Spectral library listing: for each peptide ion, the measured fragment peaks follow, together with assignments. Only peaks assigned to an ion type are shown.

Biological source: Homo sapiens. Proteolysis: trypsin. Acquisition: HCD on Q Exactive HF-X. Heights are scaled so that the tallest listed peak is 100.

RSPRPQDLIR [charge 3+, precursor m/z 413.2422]
BEGIN PEAKS
1. 86.097 (100%) immonium L/I
2. 112.087 (8%) immonium R-NH3
3. 158.092 (6%) y1-NH3
4. 175.119 (42%) y1
5. 244.138 (7%) b2
6. 249.151 (9%) b4^2+
7. 362.702 (4%) y6-NH3^2+
8. 371.214 (5%) y6^2+
9. 401.285 (8%) y3
10. 407.565 (17%) precursor-NH3^3+
11. 419.220 (24%) b7^2+
12. 475.761 (11%) b8^2+
13. 480.266 (7%) b4-NH3
14. 497.789 (8%) y8^2+
15. 532.305 (8%) b9^2+
16. 541.307 (11%) y9^2+
17. 741.421 (5%) y6
END PEAKS
Conf.: 99%

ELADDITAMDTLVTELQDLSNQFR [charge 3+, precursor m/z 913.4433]
BEGIN PEAKS
1. 201.123 (25%) internal-VT
2. 213.087 (18%) internal-TE-H2O
3. 215.139 (69%) a2
4. 225.124 (18%) b2-H2O
5. 231.097 (34%) internal-TE
6. 242.149 (20%) internal-LQ
7. 243.133 (39%) b2
8. 244.091 (15%) internal-QD
9. 296.158 (12%) b3-H2O
10. 302.097 (25%) internal-ADD
11. 322.186 (36%) y2
12. 357.175 (20%) internal-LQD
13. 411.185 (13%) b4-H2O
14. 450.242 (14%) y3
15. 526.211 (32%) b5-H2O
16. 544.221 (19%) b5
17. 564.288 (43%) y4
18. 639.296 (13%) b6-H2O
19. 651.320 (89%) y5
20. 657.303 (20%) b6
21. 740.337 (17%) b7-H2O
22. 758.352 (12%) b7
23. 764.404 (61%) y6
24. 811.371 (17%) b8-H2O
25. 879.428 (98%) y7
26. 960.437 (15%) b9
27. 990.470 (22%) y8-NH3
28. 1007.491 (100%) y8
29. 1032.505 (14%) y18-H2O^2+
30. 1120.570 (56%) y9
31. 1158.489 (17%) b11-H2O
32. 1176.508 (17%) b11
33. 1249.613 (29%) y10
34. 1271.586 (14%) b12-H2O
35. 1333.643 (13%) y11-NH3
36. 1350.658 (66%) y11
37. 1449.740 (25%) y12
END PEAKS
Conf.: 99%

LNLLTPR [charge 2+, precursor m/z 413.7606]
BEGIN PEAKS
1. 70.066 (14%) immonium P
2. 74.061 (2%) immonium T
3. 86.097 (100%) immonium L/I
4. 175.119 (11%) y1
5. 199.181 (6%) internal-LL-CO
6. 200.140 (8%) a2
7. 211.108 (7%) b2-NH3
8. 227.175 (3%) internal-LL
9. 228.134 (29%) b2
10. 255.144 (5%) y2-NH3
11. 272.172 (6%) y2
12. 341.218 (4%) b3
13. 356.194 (2%) y3-NH3
14. 373.220 (19%) y3
15. 468.291 (3%) y4-H2O
16. 486.302 (19%) y4
17. 599.387 (23%) y5
18. 696.402 (3%) y6-NH3
19. 713.433 (8%) y6
END PEAKS
Conf.: 98%